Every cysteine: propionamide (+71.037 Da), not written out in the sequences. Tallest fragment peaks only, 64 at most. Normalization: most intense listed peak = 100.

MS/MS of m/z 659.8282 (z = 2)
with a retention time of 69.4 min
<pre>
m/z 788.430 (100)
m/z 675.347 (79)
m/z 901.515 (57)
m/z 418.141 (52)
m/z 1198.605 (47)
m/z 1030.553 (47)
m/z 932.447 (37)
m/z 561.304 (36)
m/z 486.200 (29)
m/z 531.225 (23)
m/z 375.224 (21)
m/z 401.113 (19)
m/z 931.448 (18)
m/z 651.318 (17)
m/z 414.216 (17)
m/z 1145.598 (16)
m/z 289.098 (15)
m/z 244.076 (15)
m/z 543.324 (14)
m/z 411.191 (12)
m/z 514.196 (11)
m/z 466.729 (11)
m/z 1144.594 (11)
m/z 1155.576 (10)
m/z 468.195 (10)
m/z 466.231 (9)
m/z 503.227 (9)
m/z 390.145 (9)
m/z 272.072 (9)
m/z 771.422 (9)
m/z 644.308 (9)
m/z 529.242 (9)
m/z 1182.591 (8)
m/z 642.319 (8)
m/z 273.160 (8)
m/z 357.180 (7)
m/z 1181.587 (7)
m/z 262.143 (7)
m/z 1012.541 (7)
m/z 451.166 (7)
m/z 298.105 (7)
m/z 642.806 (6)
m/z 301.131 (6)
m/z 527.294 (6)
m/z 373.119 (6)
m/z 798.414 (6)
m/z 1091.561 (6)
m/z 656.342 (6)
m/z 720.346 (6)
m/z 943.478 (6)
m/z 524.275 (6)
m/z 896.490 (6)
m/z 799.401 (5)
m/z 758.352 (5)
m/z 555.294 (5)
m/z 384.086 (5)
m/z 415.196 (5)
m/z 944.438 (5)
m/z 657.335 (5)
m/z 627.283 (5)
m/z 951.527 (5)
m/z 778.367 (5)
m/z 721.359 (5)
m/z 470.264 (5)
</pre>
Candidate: CNEIINWLDK 0.99
Chemical formula: C58H91N15O18S
Calculated mass: 1317.6387 Da
Intensity explained: 62%
Bond coverage: 8 of 9
Taxon: Homo sapiens
Observed mass: 1317.642 Da
Residues the ladder does not order: D9-K10
Peak assignments: 262.143 [y2], 272.072 [b2-NH3], 289.098 [b2], 301.131 [internal-NW], 357.180 [internal-NEI], 375.224 [y3], 390.145 [a3], 401.113 [b3-NH3], 414.216 [internal-INW], 415.196 [internal-WLD], 418.141 [b3], 470.264 [internal-NEII], 503.227 [a4], 514.196 [b4-NH3], 529.242 [internal-NWLD], 531.225 [b4], 561.304 [y4], 627.283 [b5-NH3], 644.308 [b5], 651.318 [prec-NH3++], 657.335 [y5-H2O], 675.347 [y5], 758.352 [b6], 788.430 [y6], 901.515 [y7], 944.438 [b7], 1012.541 [y8-H2O], 1030.553 [y8], 1144.594 [y9]

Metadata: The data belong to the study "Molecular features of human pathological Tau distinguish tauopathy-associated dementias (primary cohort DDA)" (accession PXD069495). The sample was taken from Homo sapiens. Sample details: material: cerebral cortex; clinical group: chronic traumatic encephalopathy; extract: sarkosyl-insoluble fraction. The protease used was trypsin. Instrument of acquisition: timsTOF Pro.